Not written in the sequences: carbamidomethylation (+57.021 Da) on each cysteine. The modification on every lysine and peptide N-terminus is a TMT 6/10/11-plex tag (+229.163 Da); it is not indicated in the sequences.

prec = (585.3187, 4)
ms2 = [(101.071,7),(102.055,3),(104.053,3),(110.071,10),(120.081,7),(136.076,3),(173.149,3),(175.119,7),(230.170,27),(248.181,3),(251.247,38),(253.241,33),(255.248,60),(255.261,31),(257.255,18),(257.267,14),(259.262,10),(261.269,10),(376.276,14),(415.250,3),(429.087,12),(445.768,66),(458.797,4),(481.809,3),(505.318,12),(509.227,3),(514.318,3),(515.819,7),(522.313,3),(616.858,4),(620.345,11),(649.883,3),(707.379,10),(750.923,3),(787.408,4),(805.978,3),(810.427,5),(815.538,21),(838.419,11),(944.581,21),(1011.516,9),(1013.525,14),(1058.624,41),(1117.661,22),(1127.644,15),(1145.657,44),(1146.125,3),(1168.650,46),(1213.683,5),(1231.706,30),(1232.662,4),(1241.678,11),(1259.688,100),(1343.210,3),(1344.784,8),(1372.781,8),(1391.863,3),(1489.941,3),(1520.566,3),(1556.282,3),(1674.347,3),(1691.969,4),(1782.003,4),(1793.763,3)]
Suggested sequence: KLDENSNIQMSDEK 99%
Chemical formula: C90[13C]12H171N22[15N]3O34S
Calculated monoisotopic mass: 2337.2455 Da
Precursor mass error: +0.1 ppm
Residues the ladder does not order: K1-D3, N7-I8
Explained peaks: 101.071 immonium Q | 102.055 immonium E | 104.053 immonium M | 230.170 whole tag | 376.276 y_1+ | 505.318 y_2+ | 620.345 y_3+ | 707.379 y_4+ | 750.923 b_9++ | 815.538 b_3+ | 838.419 y_5+ | 944.581 b_4+ | 1058.624 b_5+ | 1117.661 a_6+ | 1127.644 b_6-H2O+ | 1145.657 b_6+ | 1241.678 b_7-H2O+ | 1344.784 a_8+ | 1372.781 b_8+

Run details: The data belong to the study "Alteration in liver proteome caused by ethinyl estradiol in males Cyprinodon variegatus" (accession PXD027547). Organism of origin: Cyprinodon variegatus. Experimental condition: run type: fraction series; material: liver; sex: male; TMT mix: 5 ethinyl estradiol 100 ng/L pools and 5 solvent control (DMSO) pools; time: 7 days exposure. Proteins were digested with trypsin. Spectra from LTQ Orbitrap Elite.